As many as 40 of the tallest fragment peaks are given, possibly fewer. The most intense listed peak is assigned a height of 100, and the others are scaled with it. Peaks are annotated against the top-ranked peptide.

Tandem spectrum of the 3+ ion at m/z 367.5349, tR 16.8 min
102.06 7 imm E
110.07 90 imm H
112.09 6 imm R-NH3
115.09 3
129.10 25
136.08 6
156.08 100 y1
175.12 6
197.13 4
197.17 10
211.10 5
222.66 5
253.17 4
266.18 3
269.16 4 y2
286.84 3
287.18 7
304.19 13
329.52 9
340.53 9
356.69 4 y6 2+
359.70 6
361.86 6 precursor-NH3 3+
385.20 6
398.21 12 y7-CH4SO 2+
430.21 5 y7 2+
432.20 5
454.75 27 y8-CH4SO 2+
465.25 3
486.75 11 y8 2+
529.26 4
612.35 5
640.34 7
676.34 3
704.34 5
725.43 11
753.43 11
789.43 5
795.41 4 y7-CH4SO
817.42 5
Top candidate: KLM[Oxidation]ERGTLH
Chance of being right: 99%
Mods: oxidation on M3
Calculated mass: 1099.5808 Da
Mass error: +1.9 ppm
Intensity explained: 59%
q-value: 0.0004
Residues the ladder does not order: E4-T7

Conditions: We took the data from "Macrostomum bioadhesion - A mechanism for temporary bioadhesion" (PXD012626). organism=Macrostomum lignano. Digestion enzyme: Lys-N. The measurements used Q Exactive as the mass spectrometer and HCD for fragmentation.